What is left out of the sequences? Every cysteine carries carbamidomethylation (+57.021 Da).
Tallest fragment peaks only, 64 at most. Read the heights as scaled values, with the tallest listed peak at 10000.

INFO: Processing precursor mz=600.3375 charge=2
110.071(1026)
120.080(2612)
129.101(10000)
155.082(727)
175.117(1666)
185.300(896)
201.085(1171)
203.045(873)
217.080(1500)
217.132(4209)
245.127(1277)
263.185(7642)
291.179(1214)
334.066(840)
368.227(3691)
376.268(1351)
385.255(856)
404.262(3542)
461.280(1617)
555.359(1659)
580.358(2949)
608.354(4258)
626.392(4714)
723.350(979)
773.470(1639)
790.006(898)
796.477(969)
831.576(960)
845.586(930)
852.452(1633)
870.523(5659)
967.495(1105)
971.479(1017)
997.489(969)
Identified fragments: 175.12 (y1) | 385.26 (y3) | 555.36 (y5) | 626.39 (y6) | 773.47 (y7) | 870.52 (y8) | 217.08 (b2) | 368.23 (y3-NH3) | 120.08 (immonium F)
Putative peptide: TDIPFAGLPLR (99%)
Modifications: none | Molecular formula: C56H90N14O15 | Precursor mass error: -8.8 ppm | Share of listed intensity explained: 31% | Bond coverage: 7 of 10 | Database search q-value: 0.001 | Source protein: UvrABC system protein A (uvrA, Q9Z507) | Residues: 338-348 | Residues the ladder does not order: T1-D2, G7-L8, P9-L10

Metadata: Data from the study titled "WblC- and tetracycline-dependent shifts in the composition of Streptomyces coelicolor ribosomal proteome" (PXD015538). Taxon: Streptomyces coelicolor A3(2). The study tests whether the antibiotic-responsive transcription factor WblC (WhiB7) changes the protein composition of ribosomes during tetracycline stress in Streptomyces coelicolor. 70S ribosome fractions from untreated wild type, tetracycline-treated wild type and tetracycline-treated ΔwblC cells were compared by label-free quantitative proteomics. YEME cultures treated with 0.25 µg/ml tetracycline for 2 h; 70S ribosomes purified by sucrose gradient, urea denatured, reduced, alkylated, trypsin digested, C18 cleaned; nanoLC C18 100 min gradient, Q Exactive HCD, label-free quantification in MaxQuant. Sample details: strain: A3(2); material: 70S ribosome fraction; genotype: wblC deletion mutant; treatment: tetracycline; dose: 0.25 µg/ml; time: 2 h. Protease: trypsin. Fragment spectra were generated by HCD and measured on Q Exactive.